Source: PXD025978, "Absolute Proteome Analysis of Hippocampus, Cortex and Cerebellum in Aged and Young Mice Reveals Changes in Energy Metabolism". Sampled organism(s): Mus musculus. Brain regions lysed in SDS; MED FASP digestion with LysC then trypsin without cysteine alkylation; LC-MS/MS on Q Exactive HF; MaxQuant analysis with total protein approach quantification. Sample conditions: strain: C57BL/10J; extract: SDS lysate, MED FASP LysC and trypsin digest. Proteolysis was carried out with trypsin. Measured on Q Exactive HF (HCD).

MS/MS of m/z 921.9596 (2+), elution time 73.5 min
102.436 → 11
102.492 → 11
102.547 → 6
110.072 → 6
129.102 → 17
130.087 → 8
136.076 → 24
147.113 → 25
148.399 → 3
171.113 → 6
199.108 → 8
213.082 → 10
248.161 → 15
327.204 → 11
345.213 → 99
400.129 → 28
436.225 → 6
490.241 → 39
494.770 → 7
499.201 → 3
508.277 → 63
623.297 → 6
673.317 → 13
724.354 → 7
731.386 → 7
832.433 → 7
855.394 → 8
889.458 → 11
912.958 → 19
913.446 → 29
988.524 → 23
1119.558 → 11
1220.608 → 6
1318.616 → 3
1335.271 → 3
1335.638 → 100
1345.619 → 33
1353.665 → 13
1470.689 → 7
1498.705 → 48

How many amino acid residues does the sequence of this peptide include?
Length: 17 residues.

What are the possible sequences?
RAFDLGATGVMTDYPTK
Estimated probability: 99%

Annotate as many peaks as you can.
147.113 → y1
248.161 → y2
345.213 → y3
508.277 → y4
724.354 → y6
855.394 → y7
1353.665 → y13
490.241 → b4
731.386 → b7
832.433 → b8
889.458 → b9
988.524 → b10
494.770 → b10 2+
1119.558 → b11
1220.608 → b12
1335.638 → b13
1498.705 → b14
129.102 → y1-H2O
130.087 → y1-NH3
327.204 → y3-H2O
436.225 → b9-H2O 2+
1318.616 → b13-NH3
912.958 → precursor-H2O 2+
913.446 → precursor-NH3 2+
171.113 → internal-LG
199.108 → internal-PT
136.076 → immonium Y

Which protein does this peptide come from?
Lysophospholipase D GDPD1 (Gdpd1, Q9CRY7), residues 288 to 304.

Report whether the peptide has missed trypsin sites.
Missed cleavage count: 1; located after R1.

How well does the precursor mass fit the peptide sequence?
We calculate m/z 921.9564, so the error is +3.5 ppm.

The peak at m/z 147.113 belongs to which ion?
Peak at m/z 147.113, assigned y1: the last residue (K), charge 1+.